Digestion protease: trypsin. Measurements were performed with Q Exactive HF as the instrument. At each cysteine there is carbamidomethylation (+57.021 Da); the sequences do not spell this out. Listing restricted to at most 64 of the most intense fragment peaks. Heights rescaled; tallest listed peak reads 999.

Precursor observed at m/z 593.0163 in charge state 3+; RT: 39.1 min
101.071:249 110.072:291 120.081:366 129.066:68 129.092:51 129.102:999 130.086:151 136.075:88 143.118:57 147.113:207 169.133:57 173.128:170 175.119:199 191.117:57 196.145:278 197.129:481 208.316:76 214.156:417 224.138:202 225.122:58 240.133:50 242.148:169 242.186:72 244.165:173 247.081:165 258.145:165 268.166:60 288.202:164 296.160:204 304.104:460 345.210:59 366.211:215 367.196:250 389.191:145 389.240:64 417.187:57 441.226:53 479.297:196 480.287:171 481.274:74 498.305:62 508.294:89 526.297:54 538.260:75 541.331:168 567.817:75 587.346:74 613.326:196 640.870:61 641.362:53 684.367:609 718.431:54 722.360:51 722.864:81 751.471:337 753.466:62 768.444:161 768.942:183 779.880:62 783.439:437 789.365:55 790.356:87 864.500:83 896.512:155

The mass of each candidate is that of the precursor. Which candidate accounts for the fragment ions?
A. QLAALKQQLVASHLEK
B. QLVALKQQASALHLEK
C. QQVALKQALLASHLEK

QLAALKQQLVASHLEK, labeled A. The counts of b and y ions that match are 11 for A, 5 for B and 5 for C.

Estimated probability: 99%
Assignments: a1 101.071, immonium H 110.072, y1-H2O 129.102, y1-NH3 130.086, y1 147.113, a2 214.156, b2-H2O 224.138, b2-NH3 225.122, b2 242.148, internal LK 242.186, y2-H2O 258.145, b3-NH3 296.160, b4-H2O 366.211, b4-NH3 367.196, y3 389.240, b5-H2O 479.297, b5-NH3 480.287, internal LKQQ 498.305, y4-H2O 508.294, y4 526.297, y10-H2O++ 567.817, prec-NH3+++ 587.346, y5 613.326, y11++ 640.870, y6 684.367, b7 753.466, y14++ 768.444, y14++ isotope 768.942, y7 783.439, b8-NH3 864.500, y8 896.512